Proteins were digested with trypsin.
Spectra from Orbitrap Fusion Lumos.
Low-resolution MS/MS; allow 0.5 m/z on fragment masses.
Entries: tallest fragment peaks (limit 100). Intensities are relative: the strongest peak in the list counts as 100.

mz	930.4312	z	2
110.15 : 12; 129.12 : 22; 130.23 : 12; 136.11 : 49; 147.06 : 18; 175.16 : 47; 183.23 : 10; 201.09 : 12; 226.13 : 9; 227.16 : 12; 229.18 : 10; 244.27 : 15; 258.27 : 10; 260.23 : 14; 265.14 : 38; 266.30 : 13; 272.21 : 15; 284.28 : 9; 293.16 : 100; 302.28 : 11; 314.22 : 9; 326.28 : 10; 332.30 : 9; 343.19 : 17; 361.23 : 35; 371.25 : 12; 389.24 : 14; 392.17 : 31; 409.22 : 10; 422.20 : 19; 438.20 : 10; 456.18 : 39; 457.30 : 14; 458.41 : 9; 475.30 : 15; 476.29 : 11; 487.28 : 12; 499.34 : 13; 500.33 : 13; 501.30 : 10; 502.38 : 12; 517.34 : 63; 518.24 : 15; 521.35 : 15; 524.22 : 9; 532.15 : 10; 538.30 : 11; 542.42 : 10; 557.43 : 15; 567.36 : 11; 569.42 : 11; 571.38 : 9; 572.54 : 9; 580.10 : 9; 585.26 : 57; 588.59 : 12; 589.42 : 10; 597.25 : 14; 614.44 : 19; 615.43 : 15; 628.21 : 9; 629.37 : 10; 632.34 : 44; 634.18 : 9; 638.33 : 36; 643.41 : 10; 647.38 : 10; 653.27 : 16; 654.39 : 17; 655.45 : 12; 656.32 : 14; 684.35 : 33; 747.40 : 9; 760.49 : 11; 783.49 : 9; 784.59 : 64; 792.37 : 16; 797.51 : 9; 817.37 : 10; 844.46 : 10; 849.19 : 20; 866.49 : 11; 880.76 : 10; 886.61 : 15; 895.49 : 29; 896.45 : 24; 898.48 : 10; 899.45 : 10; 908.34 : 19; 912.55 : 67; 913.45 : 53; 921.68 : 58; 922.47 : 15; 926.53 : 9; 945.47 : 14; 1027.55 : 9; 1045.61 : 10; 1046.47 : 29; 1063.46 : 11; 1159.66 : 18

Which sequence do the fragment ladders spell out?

The precursor at m/z 930.4312, charge 2+, has a neutral mass of 1858.848 Da.

y ladder (C-terminus first), start = water + proton (19.018):
y1 175.16: +156.14 = R
y2 361.23: +186.07 = W
y3 517.34: +156.11 = R
y4 632.34: +115.00 = D
y5 747.40: +115.06 = D
y 1063.46: +316.06 = tentatively C(+57.02) + R, order unknown
Last y ion to MH+: 796.40 = residues not identified by this step

b fragments, read from the N-terminus, starting with one proton (1.007):
b2 293.16: +292.15 = tentatively E + Y, order unknown
b3 456.18: +163.02 = Y
b4 585.26: +129.08 = E
b5 684.35: +99.09 = V
b6 797.51: +113.16 = L/I
b7 898.48: +100.97 = T

From b 898.48, y 747.40 and the neutral mass: 214.98 = tentatively K/Q + S, or N + T, order unknown

Sequence with mass gaps: {292.15}YEVLT{214.98}DDRWR. L = Leu or Ile.

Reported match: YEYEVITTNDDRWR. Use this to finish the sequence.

292.15 Da is YE, whose residues add up to 292.106.
214.98 Da is TN, whose residues add up to 215.091.
The whole peptide comes to 1858.849 Da, against 1858.848 measured.

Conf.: 0.99
Fragment annotation: 175.16 y1, 265.14 a2, 293.16 b2, 343.19 y2-H2O, 361.23 y2, 438.20 b3-H2O, 456.18 b3, 457.30 b3+i, 499.34 y3-H2O, 500.33 y3-NH3, 517.34 y3, 518.24 y3+i, 585.26 b4, 632.34 y4, 638.33 y10(2+), 656.32 a5, 684.35 b5, 747.40 y5, 784.59 y12(2+), 797.51 b6, 898.48 b7, 921.68 parent-H2O(2+), 945.47 y7-NH3, 1046.47 y8-NH3, 1063.46 y8